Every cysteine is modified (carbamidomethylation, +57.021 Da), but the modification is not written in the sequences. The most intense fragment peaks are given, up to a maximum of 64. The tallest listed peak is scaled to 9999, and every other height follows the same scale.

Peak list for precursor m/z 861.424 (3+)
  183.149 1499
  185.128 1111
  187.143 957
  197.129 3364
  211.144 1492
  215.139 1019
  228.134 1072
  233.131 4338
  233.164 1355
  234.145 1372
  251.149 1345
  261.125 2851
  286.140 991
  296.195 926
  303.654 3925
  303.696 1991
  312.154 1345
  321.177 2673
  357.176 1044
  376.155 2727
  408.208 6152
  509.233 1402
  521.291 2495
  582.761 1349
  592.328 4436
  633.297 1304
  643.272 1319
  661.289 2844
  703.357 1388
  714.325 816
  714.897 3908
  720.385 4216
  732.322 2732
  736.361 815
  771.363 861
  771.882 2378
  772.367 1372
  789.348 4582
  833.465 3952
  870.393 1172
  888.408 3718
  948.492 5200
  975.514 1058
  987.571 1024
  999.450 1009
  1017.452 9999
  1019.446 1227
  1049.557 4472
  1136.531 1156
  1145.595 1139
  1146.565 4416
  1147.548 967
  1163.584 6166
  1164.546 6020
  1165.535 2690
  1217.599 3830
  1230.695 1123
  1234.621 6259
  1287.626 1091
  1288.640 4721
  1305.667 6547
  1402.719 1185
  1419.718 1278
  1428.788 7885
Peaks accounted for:
  234.145 y(2)
  321.177 y(3)
  408.208 y(4)
  521.291 y(5)
  592.328 y(6)
  720.385 y(7)
  833.465 y(8)
  948.492 y(9)
  1049.557 y(10)
  1163.584 y(11)
  1234.621 y(12)
  1305.667 y(13)
  261.125 b(2)
  376.155 b(3)
  661.289 b(6)
  732.322 b(7)
  789.348 b(8)
  888.408 b(9)
  1017.452 b(10)
  703.357 y(7)-NH3
  1145.595 y(11)-H2O
  1146.565 y(11)-NH3
  1217.599 y(12)-NH3
  1288.640 y(13)-NH3
  197.129 b(2)-CH4SO
  312.154 b(3)-CH4SO
  643.272 b(6)-H2O
  870.393 b(9)-H2O
  999.450 b(10)-H2O
  233.131 a(2)
  185.128 IA internal
  228.134 GVA internal
  286.140 EGV internal
  357.176 DIQ internal
Best match: M[Oxidation]IDEGVAGVEFIAANTDIQALSSSK 99%
Modified residues: oxidation on M1
Formula: C110H180N28O41S
Calculated monoisotopic mass: 2581.2581 Da
Explained intensity: 68%
Cleavages seen: 19 of 24
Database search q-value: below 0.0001
Taxon: Streptococcus mutans
Observed mass: 2581.250 Da
Order taken from the database: M1-I2, E4-V6, F11-I12, S24-K25

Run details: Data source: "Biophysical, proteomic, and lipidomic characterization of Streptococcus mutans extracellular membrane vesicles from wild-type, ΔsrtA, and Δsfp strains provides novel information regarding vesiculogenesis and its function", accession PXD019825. Biological source: Streptococcus mutans serotype C. Sample conditions: material: cytoplasmic membrane; medium: Terleckyj defined medium; genotype: wild type. Digestion enzyme: trypsin. Instrument used: Q Exactive HF.